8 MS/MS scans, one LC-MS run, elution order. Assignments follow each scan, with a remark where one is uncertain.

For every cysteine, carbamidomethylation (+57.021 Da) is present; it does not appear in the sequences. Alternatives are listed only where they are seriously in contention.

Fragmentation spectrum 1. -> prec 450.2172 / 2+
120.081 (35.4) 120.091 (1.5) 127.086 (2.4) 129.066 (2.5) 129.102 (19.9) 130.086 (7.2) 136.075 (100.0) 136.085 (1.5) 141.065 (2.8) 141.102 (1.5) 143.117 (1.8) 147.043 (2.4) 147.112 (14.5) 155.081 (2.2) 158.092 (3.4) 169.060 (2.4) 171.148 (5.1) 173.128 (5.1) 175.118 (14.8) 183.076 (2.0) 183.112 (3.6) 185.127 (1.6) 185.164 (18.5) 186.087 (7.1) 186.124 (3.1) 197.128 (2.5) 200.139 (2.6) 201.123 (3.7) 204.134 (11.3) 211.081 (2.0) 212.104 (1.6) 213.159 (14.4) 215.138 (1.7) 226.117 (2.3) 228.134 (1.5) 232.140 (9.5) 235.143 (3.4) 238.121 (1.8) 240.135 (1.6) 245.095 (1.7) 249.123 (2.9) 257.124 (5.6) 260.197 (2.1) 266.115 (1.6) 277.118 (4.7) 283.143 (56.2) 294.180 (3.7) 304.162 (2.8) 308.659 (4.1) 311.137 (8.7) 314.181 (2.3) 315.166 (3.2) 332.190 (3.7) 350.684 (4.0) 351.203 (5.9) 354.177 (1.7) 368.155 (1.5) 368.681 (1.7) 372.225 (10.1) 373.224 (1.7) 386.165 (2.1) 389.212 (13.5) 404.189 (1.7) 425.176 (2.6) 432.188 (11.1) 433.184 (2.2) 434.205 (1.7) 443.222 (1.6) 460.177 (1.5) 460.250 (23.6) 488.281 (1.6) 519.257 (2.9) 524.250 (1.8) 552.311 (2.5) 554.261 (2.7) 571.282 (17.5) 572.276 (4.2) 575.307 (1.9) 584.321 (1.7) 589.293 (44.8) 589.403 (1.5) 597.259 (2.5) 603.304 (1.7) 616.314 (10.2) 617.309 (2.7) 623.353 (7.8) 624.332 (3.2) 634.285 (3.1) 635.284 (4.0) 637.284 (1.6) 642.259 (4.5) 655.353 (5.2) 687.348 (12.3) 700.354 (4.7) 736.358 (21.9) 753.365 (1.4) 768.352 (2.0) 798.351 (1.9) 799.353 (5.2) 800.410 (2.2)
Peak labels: 147.112 is y1+, 204.134 is y2+, 332.190 is y3+, 389.212 is y4+, 460.250 is y5+, 589.293 is y6+, 736.358 is y7+, 368.681 is y7++, 311.137 is b2+, 129.102 is y1-H2O+, 130.086 is y1-NH3+, 186.124 is y2-H2O+, 314.181 is y3-H2O+, 315.166 is y3-NH3+, 443.222 is y5-NH3+, 571.282 is y6-H2O+, 283.143 is a2+, 129.066 is internal-AG, 158.092 is internal-GQ-CO, 186.087 is internal-GQ, 249.123 is internal-FE-CO, 257.124 is internal-AGQ, 277.118 is internal-FE, 386.165 is internal-EAGQ, 120.081 is Imm-F, 136.075 is Imm-Y
Best candidate: YFEAGQGK
Confidence: 99%
Theoretical neutral mass: 898.4185 Da
Neutral mass: 898.420 Da
Residues whose order the peaks leave open: none

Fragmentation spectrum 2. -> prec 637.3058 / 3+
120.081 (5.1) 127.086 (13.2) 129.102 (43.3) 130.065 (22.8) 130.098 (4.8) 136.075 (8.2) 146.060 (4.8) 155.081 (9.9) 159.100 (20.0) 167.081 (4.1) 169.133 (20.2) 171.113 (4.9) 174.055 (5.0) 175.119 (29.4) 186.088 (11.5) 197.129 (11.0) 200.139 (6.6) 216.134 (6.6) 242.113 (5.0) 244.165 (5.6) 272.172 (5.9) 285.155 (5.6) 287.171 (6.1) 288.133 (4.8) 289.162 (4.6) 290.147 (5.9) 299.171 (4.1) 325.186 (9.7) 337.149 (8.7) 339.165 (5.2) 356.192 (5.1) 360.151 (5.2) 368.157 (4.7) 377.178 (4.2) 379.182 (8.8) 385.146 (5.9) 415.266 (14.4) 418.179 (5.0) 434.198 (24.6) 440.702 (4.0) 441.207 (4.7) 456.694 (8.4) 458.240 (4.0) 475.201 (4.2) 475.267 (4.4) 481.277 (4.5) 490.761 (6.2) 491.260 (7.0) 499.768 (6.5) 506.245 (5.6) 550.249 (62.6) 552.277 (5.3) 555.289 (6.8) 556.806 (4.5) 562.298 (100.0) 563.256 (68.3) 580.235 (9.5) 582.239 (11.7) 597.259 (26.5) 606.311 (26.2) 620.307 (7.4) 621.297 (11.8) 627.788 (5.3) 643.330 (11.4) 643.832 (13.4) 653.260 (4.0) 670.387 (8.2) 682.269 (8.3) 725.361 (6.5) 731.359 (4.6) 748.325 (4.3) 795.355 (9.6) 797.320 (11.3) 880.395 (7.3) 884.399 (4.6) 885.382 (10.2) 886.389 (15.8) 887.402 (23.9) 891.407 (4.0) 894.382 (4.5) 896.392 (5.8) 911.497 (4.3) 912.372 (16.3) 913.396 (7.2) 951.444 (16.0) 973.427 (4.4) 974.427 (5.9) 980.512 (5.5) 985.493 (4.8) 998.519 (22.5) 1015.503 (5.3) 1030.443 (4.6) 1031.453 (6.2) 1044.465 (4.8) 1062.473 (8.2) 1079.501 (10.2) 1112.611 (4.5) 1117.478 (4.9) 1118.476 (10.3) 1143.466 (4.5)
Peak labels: 175.119 is y1+, 290.147 is y2+, 377.178 is y3+, 434.198 is y4+, 597.259 is y5+, 912.372 is y7+, 456.694 is y7++, 1143.466 is y10+, 748.325 is y14++, 891.407 is y17++, 200.139 is b2+, 287.171 is b3+, 415.266 is b4+, 670.387 is b7+, 911.497 is b10+, 998.519 is b11+, 499.768 is b11++, 360.151 is y3-NH3+, 580.235 is y5-NH3+, 797.320 is y6-H2O+, 894.382 is y7-H2O+, 980.512 is b11-H2O+, 490.761 is b11-H2O++, 242.113 is internal-GPS, 136.075 is Imm-Y, 491.260 is b11-H2O++ iso1
Best candidate: KASKPTGPSGSPW(diox)YGSDR
Confidence: 90%
Theoretical neutral mass: 1908.8966 Da
Neutral mass: 1908.896 Da
Residues whose order the peaks leave open: P5-G7, S9-G10, P12-W13

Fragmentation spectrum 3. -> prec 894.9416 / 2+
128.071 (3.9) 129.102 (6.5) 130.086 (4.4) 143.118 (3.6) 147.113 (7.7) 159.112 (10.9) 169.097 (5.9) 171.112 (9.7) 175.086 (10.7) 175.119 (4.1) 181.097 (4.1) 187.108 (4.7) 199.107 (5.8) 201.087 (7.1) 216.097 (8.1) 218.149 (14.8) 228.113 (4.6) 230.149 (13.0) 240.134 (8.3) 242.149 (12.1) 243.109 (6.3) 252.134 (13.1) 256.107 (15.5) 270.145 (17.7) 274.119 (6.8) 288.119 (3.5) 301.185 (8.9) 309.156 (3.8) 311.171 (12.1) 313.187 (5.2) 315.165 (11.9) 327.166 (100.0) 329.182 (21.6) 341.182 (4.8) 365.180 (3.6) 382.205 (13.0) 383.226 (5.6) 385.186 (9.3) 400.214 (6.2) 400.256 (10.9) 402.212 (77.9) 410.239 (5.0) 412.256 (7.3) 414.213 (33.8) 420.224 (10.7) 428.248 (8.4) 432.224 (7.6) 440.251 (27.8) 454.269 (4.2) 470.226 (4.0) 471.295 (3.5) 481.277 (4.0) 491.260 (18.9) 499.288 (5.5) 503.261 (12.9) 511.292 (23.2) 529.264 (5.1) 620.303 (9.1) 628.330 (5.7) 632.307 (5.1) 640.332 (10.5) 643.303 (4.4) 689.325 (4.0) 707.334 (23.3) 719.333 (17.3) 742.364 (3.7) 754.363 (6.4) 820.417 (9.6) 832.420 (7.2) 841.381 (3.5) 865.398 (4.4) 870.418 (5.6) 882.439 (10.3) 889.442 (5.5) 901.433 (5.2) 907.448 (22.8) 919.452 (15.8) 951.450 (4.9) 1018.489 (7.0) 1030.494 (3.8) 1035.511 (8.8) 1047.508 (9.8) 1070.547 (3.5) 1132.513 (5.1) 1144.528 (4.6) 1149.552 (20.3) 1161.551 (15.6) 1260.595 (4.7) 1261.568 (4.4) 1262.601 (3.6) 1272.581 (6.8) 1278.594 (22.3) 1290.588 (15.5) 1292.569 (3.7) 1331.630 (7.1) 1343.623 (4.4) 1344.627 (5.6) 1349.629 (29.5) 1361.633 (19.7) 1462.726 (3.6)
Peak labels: nothing assigned
Best candidate: unidentified
Neutral mass: 1787.869 Da

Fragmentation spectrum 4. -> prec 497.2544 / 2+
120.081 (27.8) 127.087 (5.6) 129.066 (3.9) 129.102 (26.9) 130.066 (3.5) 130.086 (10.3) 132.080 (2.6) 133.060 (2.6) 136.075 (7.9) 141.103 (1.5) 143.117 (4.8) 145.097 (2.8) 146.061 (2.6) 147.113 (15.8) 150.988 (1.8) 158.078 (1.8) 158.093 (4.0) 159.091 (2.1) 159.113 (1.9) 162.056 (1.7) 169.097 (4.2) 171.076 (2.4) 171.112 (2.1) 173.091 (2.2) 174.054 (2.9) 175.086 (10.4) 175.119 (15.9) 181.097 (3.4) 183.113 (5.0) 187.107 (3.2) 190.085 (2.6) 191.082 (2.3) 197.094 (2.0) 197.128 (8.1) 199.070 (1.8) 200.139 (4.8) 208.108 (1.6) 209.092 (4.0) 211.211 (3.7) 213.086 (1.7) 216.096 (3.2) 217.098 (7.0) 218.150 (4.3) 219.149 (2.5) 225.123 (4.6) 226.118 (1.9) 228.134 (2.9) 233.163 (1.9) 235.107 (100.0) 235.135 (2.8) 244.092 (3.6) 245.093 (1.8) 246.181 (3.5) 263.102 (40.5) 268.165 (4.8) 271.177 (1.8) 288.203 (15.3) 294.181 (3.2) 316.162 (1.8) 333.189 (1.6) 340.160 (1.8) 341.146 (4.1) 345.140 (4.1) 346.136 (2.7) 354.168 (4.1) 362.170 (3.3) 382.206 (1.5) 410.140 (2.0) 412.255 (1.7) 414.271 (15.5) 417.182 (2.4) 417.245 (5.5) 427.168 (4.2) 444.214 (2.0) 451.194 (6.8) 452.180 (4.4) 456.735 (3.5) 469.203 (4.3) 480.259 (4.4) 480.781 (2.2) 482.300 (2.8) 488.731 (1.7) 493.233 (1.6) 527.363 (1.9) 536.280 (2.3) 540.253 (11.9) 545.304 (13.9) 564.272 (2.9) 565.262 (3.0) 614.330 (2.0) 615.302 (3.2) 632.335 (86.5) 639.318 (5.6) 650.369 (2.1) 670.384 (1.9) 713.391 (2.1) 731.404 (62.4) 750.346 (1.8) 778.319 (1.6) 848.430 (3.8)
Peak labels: 175.119 is y1+, 288.203 is y2+, 417.245 is y3+, 545.304 is y4+, 632.335 is y5+, 731.404 is y6+, 263.102 is b2+, 362.170 is b3+, 158.093 is y1-NH3+, 271.177 is y2-NH3+, 614.330 is y5-H2O+, 713.391 is y6-H2O+, 245.093 is b2-H2O+, 235.107 is a2+, 159.113 is internal-VS-CO, 169.097 is internal-VS-H2O, 187.107 is internal-VS, 216.096 is internal-SQ, 345.140 is internal-SQE, 120.081 is Imm-F
Best candidate: DFVSQEIR
Confidence: 99%
Theoretical neutral mass: 992.4927 Da
Protein match: Photosystem II D2 protein (psbD, P56761)
Neutral mass: 992.494 Da
Residues whose order the peaks leave open: D1-F2

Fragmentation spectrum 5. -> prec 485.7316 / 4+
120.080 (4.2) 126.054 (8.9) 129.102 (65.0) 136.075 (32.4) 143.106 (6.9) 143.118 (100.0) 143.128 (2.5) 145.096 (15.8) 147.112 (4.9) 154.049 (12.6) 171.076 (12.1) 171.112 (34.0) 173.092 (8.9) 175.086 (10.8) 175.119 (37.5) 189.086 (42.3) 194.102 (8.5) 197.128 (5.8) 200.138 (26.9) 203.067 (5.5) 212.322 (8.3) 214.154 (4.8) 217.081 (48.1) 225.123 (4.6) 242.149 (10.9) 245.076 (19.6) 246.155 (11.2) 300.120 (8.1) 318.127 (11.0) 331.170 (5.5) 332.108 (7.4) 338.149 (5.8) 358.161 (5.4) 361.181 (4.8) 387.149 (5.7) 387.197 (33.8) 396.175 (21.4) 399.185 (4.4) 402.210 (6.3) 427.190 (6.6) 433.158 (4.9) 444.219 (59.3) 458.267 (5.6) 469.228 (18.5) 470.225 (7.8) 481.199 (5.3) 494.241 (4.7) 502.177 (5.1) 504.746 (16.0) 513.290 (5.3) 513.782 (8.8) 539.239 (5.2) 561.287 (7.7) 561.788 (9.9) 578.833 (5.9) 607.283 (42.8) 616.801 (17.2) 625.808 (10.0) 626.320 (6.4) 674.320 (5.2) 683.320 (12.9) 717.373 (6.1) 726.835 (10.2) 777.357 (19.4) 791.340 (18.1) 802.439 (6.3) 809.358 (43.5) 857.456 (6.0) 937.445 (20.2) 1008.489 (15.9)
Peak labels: 175.119 is y1+, 387.197 is y3+, 194.102 is y3++, 444.219 is y4+, 607.283 is y5+, 809.358 is y6+, 937.445 is y7+, 469.228 is y7++, 1008.489 is y8+, 504.746 is y8++, 561.287 is y9++, 625.808 is y10++, 683.320 is y11++, 726.835 is y12++, 171.112 is b2+, 777.357 is b14++, 427.190 is y4-NH3+, 791.340 is y6-H2O+, 396.175 is y6-H2O++, 616.801 is y10-H2O++, 674.320 is y11-H2O++, 470.225 is b5-H2O+, 143.118 is a2+, 171.076 is internal-TS-H2O, 189.086 is internal-TS, 200.138 is internal-AK, 203.067 is internal-SD, 217.081 is internal-SE, 245.076 is internal-DE, 300.120 is internal-SET-H2O, 318.127 is internal-SET, 332.108 is internal-SDE, 358.161 is internal-DEL, 402.210 is internal-AKW(ox), 433.158 is internal-ETSD, 494.241 is internal-KW(ox)Y, 136.075 is Imm-Y, 561.788 is y9++ iso1
Best candidate: AVSETSDELAKW(ox)YGPDR
Confidence: 90%
Theoretical neutral mass: 1938.8959 Da
Neutral mass: 1938.897 Da
Residues whose order the peaks leave open: A1-V2, S3-T5, P15-D16

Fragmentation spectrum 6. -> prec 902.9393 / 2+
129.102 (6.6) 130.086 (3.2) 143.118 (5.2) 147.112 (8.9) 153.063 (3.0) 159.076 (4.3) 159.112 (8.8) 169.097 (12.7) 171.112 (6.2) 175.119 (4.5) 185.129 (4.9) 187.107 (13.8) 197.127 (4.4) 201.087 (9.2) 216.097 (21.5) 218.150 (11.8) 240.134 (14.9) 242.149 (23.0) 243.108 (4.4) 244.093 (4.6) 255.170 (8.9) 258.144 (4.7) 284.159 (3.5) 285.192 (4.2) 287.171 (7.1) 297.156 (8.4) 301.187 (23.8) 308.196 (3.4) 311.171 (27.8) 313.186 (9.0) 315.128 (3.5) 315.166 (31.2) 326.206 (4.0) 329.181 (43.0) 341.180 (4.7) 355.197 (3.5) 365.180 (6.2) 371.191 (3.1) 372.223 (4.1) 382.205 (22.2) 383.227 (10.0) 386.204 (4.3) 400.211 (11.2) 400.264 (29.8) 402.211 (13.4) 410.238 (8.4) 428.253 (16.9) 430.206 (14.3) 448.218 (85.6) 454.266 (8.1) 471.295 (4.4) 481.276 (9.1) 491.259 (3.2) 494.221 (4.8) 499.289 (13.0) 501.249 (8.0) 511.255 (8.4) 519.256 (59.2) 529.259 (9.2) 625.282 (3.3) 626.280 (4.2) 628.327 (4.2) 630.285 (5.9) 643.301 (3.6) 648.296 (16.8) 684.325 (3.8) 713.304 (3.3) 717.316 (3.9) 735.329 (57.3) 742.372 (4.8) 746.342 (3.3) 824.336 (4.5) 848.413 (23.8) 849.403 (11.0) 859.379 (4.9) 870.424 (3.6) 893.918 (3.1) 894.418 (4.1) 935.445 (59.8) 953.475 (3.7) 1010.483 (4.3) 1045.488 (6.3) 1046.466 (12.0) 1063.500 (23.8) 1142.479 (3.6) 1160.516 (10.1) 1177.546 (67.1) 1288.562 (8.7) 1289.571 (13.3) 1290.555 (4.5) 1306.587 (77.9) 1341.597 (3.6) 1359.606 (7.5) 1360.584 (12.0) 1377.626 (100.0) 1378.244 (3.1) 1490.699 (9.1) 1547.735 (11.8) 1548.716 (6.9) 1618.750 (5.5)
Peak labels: 147.112 is y1+, 448.218 is y3+, 519.256 is y4+, 648.296 is y5+, 735.329 is y6+, 848.413 is y7+, 935.445 is y8+, 1063.500 is y9+, 1177.546 is y10+, 1306.587 is y11+, 1377.626 is y12+, 1490.699 is y13+, 1547.735 is y14+, 187.107 is b2+, 258.144 is b3+, 315.166 is b4+, 428.253 is b5+, 499.289 is b6+, 628.327 is b7+, 742.372 is b8+, 870.424 is b9+, 129.102 is y1-H2O+, 130.086 is y1-NH3+, 430.206 is y3-H2O+, 501.249 is y4-H2O+, 630.285 is y5-H2O+, 717.316 is y6-H2O+, 1045.488 is y9-H2O+, 1160.516 is y10-NH3+, 1289.571 is y11-NH3+, 1359.606 is y12-H2O+, 169.097 is b2-H2O+, 240.134 is b3-H2O+, 297.156 is b4-H2O+, 410.238 is b5-H2O+, 481.276 is b6-H2O+, 159.112 is a2+, 287.171 is a4+, 471.295 is a6+, 894.418 is parent-NH3++, 143.118 is internal-GL-CO, 159.076 is internal-SA, 171.112 is internal-GL, 185.129 is internal-LA, 201.087 is internal-AE, 216.097 is internal-QS, 242.149 is internal-AGL, 243.108 is internal-NQ, 244.093 is internal-EN, 311.171 is internal-QSL-H2O, 313.186 is internal-AGLA, 315.128 is internal-AEN, 329.181 is internal-QSL, 371.191 is internal-GLAE
Best candidate: VSAGLAENQSLSEAWS(fo)K
Confidence: 90%
Theoretical neutral mass: 1803.8639 Da
Protein match: Photosystem II CP47 reaction center protein (psbB, A0A8F5Z876)
Neutral mass: 1803.864 Da
Residues whose order the peaks leave open: V1-S2, W15-S16

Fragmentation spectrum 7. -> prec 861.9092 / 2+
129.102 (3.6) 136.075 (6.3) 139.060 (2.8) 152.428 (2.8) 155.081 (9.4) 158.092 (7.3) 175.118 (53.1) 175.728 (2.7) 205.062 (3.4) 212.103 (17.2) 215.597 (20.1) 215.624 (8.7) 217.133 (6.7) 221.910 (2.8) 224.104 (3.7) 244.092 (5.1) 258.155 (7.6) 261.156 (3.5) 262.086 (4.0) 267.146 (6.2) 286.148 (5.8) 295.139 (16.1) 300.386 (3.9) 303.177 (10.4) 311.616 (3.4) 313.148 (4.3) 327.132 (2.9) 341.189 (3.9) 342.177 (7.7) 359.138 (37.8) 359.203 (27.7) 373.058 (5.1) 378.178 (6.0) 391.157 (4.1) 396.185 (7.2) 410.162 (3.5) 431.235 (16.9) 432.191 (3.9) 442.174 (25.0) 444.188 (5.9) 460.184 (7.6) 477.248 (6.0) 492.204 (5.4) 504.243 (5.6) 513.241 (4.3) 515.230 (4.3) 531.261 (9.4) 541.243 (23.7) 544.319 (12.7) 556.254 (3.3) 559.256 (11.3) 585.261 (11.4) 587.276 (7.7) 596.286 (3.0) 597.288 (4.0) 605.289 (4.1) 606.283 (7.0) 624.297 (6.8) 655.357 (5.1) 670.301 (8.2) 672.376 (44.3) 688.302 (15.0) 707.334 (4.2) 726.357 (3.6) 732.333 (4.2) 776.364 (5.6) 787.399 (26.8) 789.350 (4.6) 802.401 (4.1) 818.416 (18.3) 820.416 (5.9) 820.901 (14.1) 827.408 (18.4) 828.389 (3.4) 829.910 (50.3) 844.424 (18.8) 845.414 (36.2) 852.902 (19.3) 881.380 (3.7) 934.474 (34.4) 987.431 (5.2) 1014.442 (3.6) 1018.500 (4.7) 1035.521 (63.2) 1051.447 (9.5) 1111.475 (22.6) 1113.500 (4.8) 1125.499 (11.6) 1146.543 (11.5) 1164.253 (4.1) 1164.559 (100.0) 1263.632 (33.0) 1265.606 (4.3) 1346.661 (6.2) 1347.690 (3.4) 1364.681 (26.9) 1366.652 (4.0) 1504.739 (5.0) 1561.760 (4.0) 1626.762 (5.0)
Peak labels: 175.118 is y1+, 303.177 is y2+, 431.235 is y3+, 544.319 is y4+, 672.376 is y5+, 787.399 is y6+, 934.474 is y7+, 1035.521 is y8+, 1164.559 is y9+, 1263.632 is y10+, 1364.681 is y11+, 155.081 is b2+, 212.103 is b3+, 359.138 is b4+, 460.184 is b5+, 559.256 is b6+, 688.302 is b7+, 789.350 is b8+, 1051.447 is b10+, 158.092 is y1-NH3+, 286.148 is y2-NH3+, 655.357 is y5-NH3+, 1018.500 is y8-NH3+, 1146.543 is y9-H2O+, 1346.661 is y11-H2O+, 1504.739 is y13-CH4SO+, 776.364 is y13-NH3++, 1561.760 is y14-CH4SO+, 295.139 is b4-CH4SO+, 396.185 is b5-CH4SO+, 442.174 is b5-H2O+, 541.243 is b6-H2O+, 624.297 is b7-CH4SO+, 432.191 is a5+, 531.261 is a6+, 829.910 is parent-CH4SO++, 852.902 is parent-H2O++, 205.062 is internal-GM(ox), 244.092 is internal-DQ, 262.086 is internal-GGM(ox), 504.243 is internal-FDQL
Best candidate: PGGM(ox)TVETFDQLQQR
Confidence: 99%
Theoretical neutral mass: 1721.8043 Da
Protein match: Large ribosomal subunit protein uL13c (RPL13, Q9SYL9)
Neutral mass: 1721.804 Da
Residues whose order the peaks leave open: P1-G2

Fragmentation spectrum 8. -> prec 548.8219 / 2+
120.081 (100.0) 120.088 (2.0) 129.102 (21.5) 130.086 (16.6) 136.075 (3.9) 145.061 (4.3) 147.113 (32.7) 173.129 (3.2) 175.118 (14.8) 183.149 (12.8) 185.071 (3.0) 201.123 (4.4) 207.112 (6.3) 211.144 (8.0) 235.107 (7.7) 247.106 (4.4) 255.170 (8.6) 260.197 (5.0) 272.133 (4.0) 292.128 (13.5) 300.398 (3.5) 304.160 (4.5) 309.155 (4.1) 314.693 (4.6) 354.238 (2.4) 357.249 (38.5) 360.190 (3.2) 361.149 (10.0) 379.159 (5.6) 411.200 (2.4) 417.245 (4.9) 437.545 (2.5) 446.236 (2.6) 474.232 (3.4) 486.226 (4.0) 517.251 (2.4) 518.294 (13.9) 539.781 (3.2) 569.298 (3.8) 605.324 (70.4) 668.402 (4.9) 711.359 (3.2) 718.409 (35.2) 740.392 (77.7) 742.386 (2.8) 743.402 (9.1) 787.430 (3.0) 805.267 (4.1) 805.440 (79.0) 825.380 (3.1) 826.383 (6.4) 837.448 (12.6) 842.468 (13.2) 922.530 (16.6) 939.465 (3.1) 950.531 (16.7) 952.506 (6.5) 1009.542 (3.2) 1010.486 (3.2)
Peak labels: 147.113 is y1+, 260.197 is y2+, 357.249 is y3+, 314.693 is y5++, 743.402 is y6+, 842.468 is y7+, 255.170 is b2+, 354.238 is b3+, 740.392 is b6+, 837.448 is b7+, 950.531 is b8+, 129.102 is y1-H2O+, 130.086 is y1-NH3+, 922.530 is a8+
Best candidate: (fo)-ILVDRDPIK
Confidence: 90%
Theoretical neutral mass: 1095.6288 Da
Protein match: Photosystem I P700 chlorophyll a apoprotein A1 (psaA, P56766)
Neutral mass: 1095.629 Da
Residues whose order the peaks leave open: I1-L2, R5-D6

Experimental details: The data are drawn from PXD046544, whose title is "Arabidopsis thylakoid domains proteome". Material from Arabidopsis thaliana was analysed. Thylakoids from rosettes solubilised with digitonin, fractions pelleted by differential centrifugation; short SDS-PAGE, in-gel trypsin digestion; C18 nanoLC 60 min gradient, Q Exactive HF data-dependent MS/MS, iRT peptides spiked. Sample conditions: strain: Col-0; genotype: wild type; material: thylakoid grana fraction. The proteins had been digested by trypsin. The data were collected using HCD fragmentation.